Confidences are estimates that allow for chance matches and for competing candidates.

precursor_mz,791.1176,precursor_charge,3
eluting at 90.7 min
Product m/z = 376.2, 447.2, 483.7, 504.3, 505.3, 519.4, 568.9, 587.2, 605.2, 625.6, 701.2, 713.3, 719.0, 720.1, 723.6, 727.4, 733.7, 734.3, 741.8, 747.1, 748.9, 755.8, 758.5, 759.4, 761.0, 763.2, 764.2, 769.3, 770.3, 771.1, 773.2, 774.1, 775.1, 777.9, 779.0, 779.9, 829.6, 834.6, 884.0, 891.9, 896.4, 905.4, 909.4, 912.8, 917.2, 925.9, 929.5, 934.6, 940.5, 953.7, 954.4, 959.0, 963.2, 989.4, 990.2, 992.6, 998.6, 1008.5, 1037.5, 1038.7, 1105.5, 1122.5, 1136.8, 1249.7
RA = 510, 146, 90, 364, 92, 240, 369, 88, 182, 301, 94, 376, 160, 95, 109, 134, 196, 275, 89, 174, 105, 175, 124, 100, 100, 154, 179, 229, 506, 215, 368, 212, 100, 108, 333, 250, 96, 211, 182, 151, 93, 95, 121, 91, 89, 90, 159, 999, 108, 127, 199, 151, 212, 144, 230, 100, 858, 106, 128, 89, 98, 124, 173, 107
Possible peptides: {"[+229.1629]-ISLGLPVGAVINC[+57.0215]ADNTAK[+229.1629]": 0.99}
PTMs: a TMT 6/10/11-plex tag on the N-terminus, carbamidomethylation on C13 and a TMT 6/10/11-plex tag on K19; Formula: C98[13C]8H181N25[15N]2O31S; Theoretical neutral mass: 2370.3347 Da; Mass error: -1.6 ppm; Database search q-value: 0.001; Protein match: Large ribosomal subunit protein uL14 (SPMAP1, A0A8D0SG73); Residues: 16-34
Peak identities:
| m/z | ion |
|---|---|
| 376.2 | y1 |
| 447.2 | y2 |
| 1008.5 | y7 |
| 1122.5 | y8 |
| 713.3 | b5 |
| 1037.5 | b9 |
| 519.4 | b9(2+) |
| 1136.8 | b10 |
| 568.9 | b10(2+) |
| 1249.7 | b11 |
| 625.6 | b11(2+) |
| 998.6 | b18(2+) |
| 1038.7 | b9 13C |

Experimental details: The sample was sourced from Sus scrofa domesticus. Experimental condition: material: lung tissue; tmt mix: control and hydrogen sulfide inhalation lung samples; fraction: fraction 4. Peptides were produced with trypsin as the protease. The peptide ions were fragmented by CID; the mass spectrometer was Orbitrap Fusion Lumos. Fragment masses are of low resolution, good to about 0.5 m/z.